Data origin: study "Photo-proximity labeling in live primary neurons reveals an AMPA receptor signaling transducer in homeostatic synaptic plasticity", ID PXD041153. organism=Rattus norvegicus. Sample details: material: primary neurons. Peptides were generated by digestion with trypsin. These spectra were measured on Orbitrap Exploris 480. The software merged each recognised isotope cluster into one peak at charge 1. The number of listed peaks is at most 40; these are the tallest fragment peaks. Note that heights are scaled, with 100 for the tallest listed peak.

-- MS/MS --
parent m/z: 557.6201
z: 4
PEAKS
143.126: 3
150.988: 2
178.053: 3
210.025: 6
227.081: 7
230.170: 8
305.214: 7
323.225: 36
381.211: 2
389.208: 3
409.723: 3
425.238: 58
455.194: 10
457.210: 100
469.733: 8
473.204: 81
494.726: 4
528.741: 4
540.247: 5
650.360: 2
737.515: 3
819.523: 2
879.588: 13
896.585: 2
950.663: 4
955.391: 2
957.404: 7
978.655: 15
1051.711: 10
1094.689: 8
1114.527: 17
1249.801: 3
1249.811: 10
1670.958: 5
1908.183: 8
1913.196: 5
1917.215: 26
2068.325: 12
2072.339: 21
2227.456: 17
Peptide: [TMTpro]-K[TMTpro]AAVPTPAK[TMTpro]K[TMTpro]
Posterior probability: 0.90
Next best: nothing close
PTMs: a TMTpro tag on the N-terminus, a TMTpro tag on K1, a TMTpro tag on K9 and a TMTpro tag on K10 | Calculated mass: 2226.4570 Da | Precursor error: -2.6 ppm | Intensity explained: 14% | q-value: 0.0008 | Measured neutral mass: 2226.451 Da | Stretches of unproven order: P5-T6, P7-K10
Matched peaks: y4 1051.711, y6 +PT 1249.811, b1 +[TMTpro]-K[TMTpro] 737.515, b3 +AA 879.588, b4 +V 978.655, a4 950.663, p 2227.456, whole tag 305.214